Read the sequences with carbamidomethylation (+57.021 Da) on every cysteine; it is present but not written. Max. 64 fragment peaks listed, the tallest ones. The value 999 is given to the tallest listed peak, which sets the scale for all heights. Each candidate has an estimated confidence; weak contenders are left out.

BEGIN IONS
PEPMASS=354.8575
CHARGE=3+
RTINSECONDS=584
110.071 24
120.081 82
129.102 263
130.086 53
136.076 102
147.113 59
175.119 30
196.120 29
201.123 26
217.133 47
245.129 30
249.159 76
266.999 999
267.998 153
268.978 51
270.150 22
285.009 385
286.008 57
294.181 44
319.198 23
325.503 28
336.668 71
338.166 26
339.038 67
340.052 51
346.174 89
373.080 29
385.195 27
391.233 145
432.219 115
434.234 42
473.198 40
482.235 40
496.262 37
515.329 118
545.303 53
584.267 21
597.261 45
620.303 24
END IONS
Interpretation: AKDKNDPFK (confident)
Mods: none
Formula: C47H75N13O15
Monoisotopic mass: 1061.5506 Da
Share of listed intensity explained: 27%
Bonds covered: 6 of 8
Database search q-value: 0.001
Residues whose order the peaks leave open: D3-K4, N5-D6
Labelled peaks:
  120.081 imm(F)
  129.102 y1-H2O
  130.086 y1-NH3
  147.113 y1
  196.120 y3 2+
  270.150 b5-H2O 2+
  294.181 y2
  336.668 b6 2+
  385.195 b7 2+
  391.233 y3
  432.219 y7 2+
  496.262 y8 2+
  620.303 y5

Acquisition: Metaproteomic analysis of biological traces recovered from historical garments to identify proteins from humans, microbes and other organisms. Thirteen textile samples were analysed. The sample: material: biological traces on historical clothing; extract: SDS-PAGE single band, trypsin digest. Digestion protease: trypsin. The experiment used Orbitrap Astral as its mass spectrometer.